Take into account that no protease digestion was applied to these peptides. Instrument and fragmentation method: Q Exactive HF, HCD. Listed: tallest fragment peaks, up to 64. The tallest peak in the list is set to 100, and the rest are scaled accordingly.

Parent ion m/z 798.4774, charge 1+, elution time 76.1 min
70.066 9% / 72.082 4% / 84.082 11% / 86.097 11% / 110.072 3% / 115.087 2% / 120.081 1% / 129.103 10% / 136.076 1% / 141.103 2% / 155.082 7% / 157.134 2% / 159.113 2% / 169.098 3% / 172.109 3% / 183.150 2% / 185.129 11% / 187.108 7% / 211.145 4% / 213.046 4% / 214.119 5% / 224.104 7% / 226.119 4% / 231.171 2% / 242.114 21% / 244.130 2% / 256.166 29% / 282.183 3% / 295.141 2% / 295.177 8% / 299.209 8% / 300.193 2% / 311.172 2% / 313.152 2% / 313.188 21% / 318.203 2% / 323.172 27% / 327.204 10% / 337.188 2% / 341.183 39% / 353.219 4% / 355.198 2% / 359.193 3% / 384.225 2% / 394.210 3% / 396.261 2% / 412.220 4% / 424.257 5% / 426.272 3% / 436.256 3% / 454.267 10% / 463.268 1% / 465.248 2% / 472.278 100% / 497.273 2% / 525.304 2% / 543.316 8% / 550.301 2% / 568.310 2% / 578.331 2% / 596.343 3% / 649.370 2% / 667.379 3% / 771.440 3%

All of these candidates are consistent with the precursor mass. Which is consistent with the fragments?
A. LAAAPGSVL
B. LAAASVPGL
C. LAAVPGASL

Option A, LAAAPGSVL. Counting the matched b and y ions gives 10 for A, 6 for B and 4 for C.

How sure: 0.99
Fragment assignments:
P immonium	70.066
V immonium	72.082
L/I immonium	86.097
int. AP-CO	141.103
int. PG	155.082
a_2+	157.134
int. SV-CO	159.113
int. AP	169.098
b_2+	185.129
int. SV	187.108
int. AAA	214.119
int. PGS-H2O	224.104
int. APG	226.119
y_2+	231.171
int. PGS	242.114
int. GSV	244.130
b_3+	256.166
a_4+	299.209
y_3-H2O+	300.193
int. AAAP	311.172
int. APGS	313.152
y_3+	318.203
b_4+	327.204
int. PGSV	341.183
a_5+	396.261
b_5+	424.257
y_5-H2O+	454.267
b_6-H2O+	463.268
y_5+	472.278
y_6-H2O+	525.304
y_6+	543.316
b_7-H2O+	550.301
b_7+	568.310
y_7-H2O+	596.343
b_8-H2O+	649.370
b_8+	667.379